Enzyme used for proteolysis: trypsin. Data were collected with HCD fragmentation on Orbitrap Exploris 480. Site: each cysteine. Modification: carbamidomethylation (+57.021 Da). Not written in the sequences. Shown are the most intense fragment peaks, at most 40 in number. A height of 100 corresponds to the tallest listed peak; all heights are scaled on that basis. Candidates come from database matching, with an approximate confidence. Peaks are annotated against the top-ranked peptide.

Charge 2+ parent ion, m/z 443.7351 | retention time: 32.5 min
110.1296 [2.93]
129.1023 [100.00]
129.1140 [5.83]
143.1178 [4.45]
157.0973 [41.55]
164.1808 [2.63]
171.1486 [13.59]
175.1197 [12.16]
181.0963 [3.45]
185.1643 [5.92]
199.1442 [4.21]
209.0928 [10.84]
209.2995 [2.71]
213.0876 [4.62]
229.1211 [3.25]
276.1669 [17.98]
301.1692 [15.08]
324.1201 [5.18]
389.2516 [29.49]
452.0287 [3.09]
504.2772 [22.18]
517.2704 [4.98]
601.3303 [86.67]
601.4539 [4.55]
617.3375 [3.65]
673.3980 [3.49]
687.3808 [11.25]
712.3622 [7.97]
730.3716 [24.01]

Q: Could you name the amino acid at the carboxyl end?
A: Arginine, symbol R.

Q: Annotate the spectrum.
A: y1 +R (175.1197); y2 +T (276.1669); y3 +L (389.2516); y4 +D (504.2772); y5 +P (601.3303); y5^2 (301.1692); y6 +E (730.3716); b2 +GV (157.0973); a2 (129.1023); PD internal (213.0876); imm. R (129.1140)

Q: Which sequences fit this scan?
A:
1. GVEPDLTR - very high